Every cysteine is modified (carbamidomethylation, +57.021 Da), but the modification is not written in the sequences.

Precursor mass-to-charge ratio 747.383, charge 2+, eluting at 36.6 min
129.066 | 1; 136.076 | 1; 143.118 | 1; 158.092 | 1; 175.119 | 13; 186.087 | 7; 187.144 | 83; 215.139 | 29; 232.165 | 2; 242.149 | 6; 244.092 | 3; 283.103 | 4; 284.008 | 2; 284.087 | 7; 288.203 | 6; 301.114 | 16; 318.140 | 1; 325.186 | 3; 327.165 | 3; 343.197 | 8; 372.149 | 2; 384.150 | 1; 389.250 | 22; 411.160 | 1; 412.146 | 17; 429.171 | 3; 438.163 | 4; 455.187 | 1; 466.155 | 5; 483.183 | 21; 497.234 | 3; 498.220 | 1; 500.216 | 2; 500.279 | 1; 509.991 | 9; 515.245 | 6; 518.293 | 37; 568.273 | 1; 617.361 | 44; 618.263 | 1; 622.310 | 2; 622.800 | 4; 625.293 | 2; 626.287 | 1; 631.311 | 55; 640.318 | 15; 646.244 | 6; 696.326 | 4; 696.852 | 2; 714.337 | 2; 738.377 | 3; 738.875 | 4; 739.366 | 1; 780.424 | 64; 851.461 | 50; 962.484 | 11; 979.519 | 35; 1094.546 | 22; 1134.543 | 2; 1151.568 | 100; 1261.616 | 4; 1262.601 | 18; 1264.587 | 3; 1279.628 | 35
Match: TLQGDQAYVETIR
Match probability: 0.99
Modifications: none | Elemental formula: C64H104N18O23 | Theoretical neutral mass: 1492.7522 Da | Share of listed intensity explained: 87% | Species: Homo sapiens | Precursor neutral mass: 1492.751 Da
Assignments: y1 +R (175.119); y2 +I (288.203); y3 +T (389.250); y4 +E (518.293); y5 +V (617.361); y6 +Y (780.424); y7 +A (851.461); y8 +Q (979.519); y9 +D (1094.546); y10 +G (1151.568); y11 +Q (1279.628); y11++ (640.318); y12++ +L (696.852); b2 +TL (215.139); b3 +Q (343.197); b5 +GD (515.245); b7 +QA (714.337); y1-NH3 (158.092); y4-H2O (500.279); y8-NH3 (962.484); y10-NH3 (1134.543); y11-H2O (1261.616); y11-NH3 (1262.601); y11-H2O++ (631.311); b3-H2O (325.186); b5-H2O (497.234); b5-NH3 (498.220); b6-H2O (625.293); b7-H2O (696.326); a2 (187.144); prec-H2O++ (738.377); prec-NH3++ (738.875); int QG (186.087); int LQ (242.149); int DQ (244.092); int QGD (301.114); int GDQA (372.149); int QGDQ (429.171); Y immonium (136.076)

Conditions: Source organism: Homo sapiens. Ion dissociation was performed by HCD.